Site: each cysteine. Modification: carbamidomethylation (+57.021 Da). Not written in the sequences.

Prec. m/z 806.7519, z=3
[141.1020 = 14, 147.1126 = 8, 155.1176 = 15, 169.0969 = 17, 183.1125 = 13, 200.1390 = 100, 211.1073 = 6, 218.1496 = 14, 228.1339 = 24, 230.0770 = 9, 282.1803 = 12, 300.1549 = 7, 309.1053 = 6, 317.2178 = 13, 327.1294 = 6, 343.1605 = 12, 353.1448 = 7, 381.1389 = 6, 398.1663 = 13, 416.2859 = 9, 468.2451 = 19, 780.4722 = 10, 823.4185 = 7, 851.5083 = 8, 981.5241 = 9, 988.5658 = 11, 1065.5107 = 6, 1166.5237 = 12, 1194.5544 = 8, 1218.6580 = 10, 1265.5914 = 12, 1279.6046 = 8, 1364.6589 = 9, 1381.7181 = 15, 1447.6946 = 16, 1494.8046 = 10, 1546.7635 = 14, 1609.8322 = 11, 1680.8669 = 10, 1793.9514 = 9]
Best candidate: NIDNPALADIYTEHAHQVVVAK
Certainty: 50%
Other candidates: NIDNPAIADIYTEHAHQVVVAK (50%)
The sequence fits with Ile and with Leu.
Neutral mass: 2417.234 Da
Peaks accounted for (first sequence):
  147.1126 y1+
  218.1496 y2+
  317.2178 y3+
  416.2859 y4+
  780.4722 y7+
  851.5083 y8+
  988.5658 y9+
  1218.6580 y11+
  1381.7181 y12+
  1494.8046 y13+
  1609.8322 y14+
  1680.8669 y15+
  1793.9514 y16+
  981.5241 y18++
  228.1339 b2+
  343.1605 b3+
  211.1073 b2-NH3+
  200.1390 a2+
  141.1020 int(PA-CO)
  169.0969 int(PA)
  230.0770 int(DN)
  282.1803 int(PAL)
  300.1549 int(LAD)
  327.1294 int(DNP)
  398.1663 int(DNPA)
  468.2451 int(PALAD)

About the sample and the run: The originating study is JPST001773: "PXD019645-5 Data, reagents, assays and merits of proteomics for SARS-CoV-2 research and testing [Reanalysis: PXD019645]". Protease: trypsin. Instrument used: Orbitrap Fusion Lumos.